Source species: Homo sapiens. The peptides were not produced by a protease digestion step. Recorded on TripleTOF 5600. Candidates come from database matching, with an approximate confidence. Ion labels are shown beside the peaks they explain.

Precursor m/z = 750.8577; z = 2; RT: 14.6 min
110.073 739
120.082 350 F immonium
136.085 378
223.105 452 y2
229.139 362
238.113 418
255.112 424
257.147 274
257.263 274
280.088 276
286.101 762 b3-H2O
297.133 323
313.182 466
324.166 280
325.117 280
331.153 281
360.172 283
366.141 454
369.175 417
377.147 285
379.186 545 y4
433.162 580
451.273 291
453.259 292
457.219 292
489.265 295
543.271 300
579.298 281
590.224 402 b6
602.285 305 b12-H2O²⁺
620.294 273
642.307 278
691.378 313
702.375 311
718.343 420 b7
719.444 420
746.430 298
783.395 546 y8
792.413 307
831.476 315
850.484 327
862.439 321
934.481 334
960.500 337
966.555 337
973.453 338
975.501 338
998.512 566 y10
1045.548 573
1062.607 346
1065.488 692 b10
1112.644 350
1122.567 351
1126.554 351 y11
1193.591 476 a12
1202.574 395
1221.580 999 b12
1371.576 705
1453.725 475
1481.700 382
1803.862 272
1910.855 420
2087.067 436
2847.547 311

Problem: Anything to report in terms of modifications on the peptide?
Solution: Yes. The peptide carries the following: oxidation on M8.

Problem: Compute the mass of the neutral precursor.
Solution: The neutral mass is 1499.701 Da, from (m/z − 1.00728) × 2.

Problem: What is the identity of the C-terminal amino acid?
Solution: F (phenylalanine).

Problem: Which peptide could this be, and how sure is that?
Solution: SESAQSKM[Oxidation]LSGVGGF
How sure: 0.99
Not ruled out: nothing close

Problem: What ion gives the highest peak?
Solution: The m/z 1221.580 peak is b12, meaning the first 12 residues (SESAQSKMLSGV), charge 1+.

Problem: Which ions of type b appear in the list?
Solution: b6, b7, b10 and b12.

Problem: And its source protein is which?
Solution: HLA class II histocompatibility antigen, DRB1 beta chain (HLA-DRB1, P01911), residues 221 to 235 (other genes whose proteins hold it: 3).